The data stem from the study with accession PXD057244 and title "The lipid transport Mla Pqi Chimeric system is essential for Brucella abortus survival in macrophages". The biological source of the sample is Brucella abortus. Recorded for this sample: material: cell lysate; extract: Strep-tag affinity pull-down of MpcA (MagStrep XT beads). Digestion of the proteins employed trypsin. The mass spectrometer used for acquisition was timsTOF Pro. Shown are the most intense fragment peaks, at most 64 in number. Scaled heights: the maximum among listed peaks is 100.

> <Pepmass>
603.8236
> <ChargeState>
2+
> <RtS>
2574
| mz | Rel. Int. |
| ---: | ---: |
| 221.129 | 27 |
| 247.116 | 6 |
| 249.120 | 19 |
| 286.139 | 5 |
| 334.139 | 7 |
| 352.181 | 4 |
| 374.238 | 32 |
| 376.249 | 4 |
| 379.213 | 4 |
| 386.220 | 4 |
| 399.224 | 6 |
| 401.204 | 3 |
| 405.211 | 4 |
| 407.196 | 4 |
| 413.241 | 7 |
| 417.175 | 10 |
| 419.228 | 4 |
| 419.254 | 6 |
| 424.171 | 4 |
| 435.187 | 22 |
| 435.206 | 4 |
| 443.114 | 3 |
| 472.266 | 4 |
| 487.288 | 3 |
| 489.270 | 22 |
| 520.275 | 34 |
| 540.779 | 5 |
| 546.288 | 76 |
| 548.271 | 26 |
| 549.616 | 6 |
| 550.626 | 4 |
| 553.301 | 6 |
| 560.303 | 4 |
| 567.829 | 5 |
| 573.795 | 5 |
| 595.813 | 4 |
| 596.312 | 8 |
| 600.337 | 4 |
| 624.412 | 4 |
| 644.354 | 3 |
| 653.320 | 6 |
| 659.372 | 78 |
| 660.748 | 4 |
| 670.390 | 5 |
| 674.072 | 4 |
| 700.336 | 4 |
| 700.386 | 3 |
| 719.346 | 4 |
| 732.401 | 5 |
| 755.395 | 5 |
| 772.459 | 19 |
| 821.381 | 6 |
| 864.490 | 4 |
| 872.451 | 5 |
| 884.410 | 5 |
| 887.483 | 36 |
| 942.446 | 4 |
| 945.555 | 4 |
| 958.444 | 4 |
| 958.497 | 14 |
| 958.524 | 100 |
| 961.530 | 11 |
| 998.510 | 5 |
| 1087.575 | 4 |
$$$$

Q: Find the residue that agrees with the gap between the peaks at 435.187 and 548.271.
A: The gap amounts to 113.084; the matching residue is leucine or isoleucine (L/I) at residue mass 113.084.

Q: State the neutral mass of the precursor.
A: 1205.633 Da, which is the difference m/z − 1.00728 multiplied by 2.

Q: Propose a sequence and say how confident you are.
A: {"TFADIIGDLGGK": "confident, 99%"}

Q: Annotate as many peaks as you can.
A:
958.524 → y10
659.372 → y7
546.288 → y6
887.483 → y9
520.275 → a5
374.238 → y4
221.129 → a2
548.271 → b5
489.270 → y5
435.187 → b4
249.120 → b2
772.459 → y8
417.175 → b4-H2O
334.139 → FAD internal
413.241 → ADII internal
553.301 → y11++
399.224 → DIIG internal
286.139 → IGD internal
407.196 → a4
1087.575 → y11-H2O